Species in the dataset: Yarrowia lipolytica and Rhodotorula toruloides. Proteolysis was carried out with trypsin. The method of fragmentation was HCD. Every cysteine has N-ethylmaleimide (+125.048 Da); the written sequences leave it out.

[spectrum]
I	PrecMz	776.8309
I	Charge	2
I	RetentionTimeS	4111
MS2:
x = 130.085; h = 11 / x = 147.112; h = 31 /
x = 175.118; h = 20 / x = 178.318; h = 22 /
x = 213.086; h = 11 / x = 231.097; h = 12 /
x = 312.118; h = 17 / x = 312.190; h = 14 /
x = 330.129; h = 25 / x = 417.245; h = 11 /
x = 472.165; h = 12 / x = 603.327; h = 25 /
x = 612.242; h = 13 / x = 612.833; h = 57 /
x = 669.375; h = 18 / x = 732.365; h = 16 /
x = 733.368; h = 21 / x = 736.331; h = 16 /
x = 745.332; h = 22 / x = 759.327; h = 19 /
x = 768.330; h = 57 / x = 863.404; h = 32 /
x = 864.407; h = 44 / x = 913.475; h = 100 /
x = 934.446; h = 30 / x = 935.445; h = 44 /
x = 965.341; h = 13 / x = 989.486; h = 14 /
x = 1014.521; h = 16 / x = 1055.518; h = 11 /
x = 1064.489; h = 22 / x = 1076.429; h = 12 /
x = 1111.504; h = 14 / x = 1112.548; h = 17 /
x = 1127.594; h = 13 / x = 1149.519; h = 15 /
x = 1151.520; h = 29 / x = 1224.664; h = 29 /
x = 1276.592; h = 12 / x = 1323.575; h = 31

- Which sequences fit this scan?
  ETGDSEAMEWLER (0.99)

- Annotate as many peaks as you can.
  [(175.118, "y1"), (213.086, "b2-H2O"), (231.097, "b2"), (417.245, "y3"), (472.165, "b5-H2O"), (603.327, "y4"), (732.365, "y5"), (863.404, "y6"), (934.446, "y7")]

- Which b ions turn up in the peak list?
  b2.

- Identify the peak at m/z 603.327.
  The ion observed at m/z 603.327 is y4. It represents the last 4 residues (WLER), charge 1+.

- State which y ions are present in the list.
  y1, y3, y4, y5, y6 and y7.